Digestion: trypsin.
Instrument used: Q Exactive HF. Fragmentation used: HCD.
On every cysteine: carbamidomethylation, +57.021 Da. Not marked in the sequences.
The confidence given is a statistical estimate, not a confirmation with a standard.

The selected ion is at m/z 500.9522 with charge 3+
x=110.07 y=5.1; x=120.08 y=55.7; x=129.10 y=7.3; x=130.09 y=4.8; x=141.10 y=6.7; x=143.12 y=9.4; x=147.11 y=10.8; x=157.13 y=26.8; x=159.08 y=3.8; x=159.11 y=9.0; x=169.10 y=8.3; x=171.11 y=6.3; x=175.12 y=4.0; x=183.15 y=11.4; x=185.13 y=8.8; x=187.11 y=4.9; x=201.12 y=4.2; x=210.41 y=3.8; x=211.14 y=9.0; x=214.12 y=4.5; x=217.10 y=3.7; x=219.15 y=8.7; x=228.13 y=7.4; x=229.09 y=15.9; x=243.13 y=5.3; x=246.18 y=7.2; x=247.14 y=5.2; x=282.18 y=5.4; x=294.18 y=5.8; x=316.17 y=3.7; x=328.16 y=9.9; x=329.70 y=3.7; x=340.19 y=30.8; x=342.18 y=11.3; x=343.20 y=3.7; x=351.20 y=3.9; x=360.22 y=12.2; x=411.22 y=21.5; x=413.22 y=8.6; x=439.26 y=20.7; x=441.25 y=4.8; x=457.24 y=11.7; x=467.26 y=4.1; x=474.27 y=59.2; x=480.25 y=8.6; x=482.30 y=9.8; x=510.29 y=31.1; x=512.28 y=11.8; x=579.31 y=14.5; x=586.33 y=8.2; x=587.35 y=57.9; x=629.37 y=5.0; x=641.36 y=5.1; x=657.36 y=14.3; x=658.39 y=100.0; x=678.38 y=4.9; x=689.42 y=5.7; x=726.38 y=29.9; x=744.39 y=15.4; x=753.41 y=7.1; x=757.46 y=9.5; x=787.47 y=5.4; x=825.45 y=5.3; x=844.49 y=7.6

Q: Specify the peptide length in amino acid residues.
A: Residues: 14.

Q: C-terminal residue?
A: The residue is lysine (K).

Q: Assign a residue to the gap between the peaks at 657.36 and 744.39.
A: Gap of 87.03 observed, consistent with residue mass 87.03 for serine (S).

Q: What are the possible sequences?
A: APIEVFSVAINNVK, probability 0.99

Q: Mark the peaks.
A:
- 147.11: y1
- 246.18: y2
- 360.22: y3
- 474.27: y4
- 587.35: y5
- 294.18: y5²⁺
- 658.39: y6
- 329.70: y6²⁺
- 757.46: y7
- 844.49: y8
- 169.10: b2
- 282.18: b3
- 411.22: b4
- 510.29: b5
- 657.36: b6
- 744.39: b7
- 129.10: y1-H2O
- 130.09: y1-NH3
- 343.20: y3-NH3
- 457.24: y4-NH3
- 641.36: y6-NH3
- 726.38: b7-H2O
- 825.45: b8-H2O
- 141.10: a2
- 482.30: a5
- 629.37: a6
- 143.12: int. VA-CO
- 157.13: int. AI-CO
- 159.11: int. SV-CO
- 171.11: int. VA
- 183.15: int. PI-CO
- 185.13: int. AI
- 187.11: int. SV
- 211.14: int. PI
- 214.12: int. NV
- 219.15: int. VF-CO
- 228.13: int. IN
- 229.09: int. NN
- 243.13: int. IE
- 247.14: int. VF
- 328.16: int. NNV
- 340.19: int. PIE
- 342.18: int. INN
- 413.22: int. AINN
- 439.26: int. PIEV
- 441.25: int. INNV
- 586.33: int. PIEVF
- 120.08: imm F